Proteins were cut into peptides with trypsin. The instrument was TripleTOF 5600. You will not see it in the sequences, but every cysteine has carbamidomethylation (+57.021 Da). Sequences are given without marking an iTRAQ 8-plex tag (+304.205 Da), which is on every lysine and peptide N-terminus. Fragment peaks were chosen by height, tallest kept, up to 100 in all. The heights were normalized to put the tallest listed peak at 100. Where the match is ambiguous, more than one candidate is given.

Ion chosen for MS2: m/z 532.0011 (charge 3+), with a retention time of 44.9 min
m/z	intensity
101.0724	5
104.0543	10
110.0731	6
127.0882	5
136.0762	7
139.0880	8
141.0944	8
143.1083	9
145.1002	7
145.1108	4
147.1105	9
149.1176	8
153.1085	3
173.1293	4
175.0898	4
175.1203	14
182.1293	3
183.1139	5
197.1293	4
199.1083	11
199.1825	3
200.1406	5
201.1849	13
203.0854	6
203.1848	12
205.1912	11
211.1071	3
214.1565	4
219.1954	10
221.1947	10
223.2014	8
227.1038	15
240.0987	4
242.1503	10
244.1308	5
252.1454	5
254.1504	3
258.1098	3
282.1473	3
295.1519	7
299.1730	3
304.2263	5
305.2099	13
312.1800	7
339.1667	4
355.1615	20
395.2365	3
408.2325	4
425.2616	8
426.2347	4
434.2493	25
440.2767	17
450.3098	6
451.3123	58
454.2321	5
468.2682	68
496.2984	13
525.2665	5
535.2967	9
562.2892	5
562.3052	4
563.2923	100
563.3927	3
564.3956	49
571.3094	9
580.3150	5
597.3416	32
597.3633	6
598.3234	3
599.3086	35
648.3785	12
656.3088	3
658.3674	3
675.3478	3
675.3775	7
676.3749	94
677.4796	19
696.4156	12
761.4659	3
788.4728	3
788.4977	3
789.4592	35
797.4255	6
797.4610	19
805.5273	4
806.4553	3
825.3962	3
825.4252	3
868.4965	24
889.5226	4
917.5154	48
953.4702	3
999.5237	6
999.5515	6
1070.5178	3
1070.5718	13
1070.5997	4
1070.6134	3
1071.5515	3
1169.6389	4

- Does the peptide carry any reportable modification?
  No modification to report.

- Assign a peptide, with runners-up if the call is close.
  1) EEILQILK, very strong

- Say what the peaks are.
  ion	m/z
intact tag	305.2099
b1+	434.2493
y1+	451.3123
a2+	535.2967
b2+	563.2923
y2+	564.3956
a3+	648.3785
b3-H2O+	658.3674
b3+	676.3749
y3+	677.4796
a4+	761.4659
b4+	789.4592
a5+	889.5226
b5+	917.5154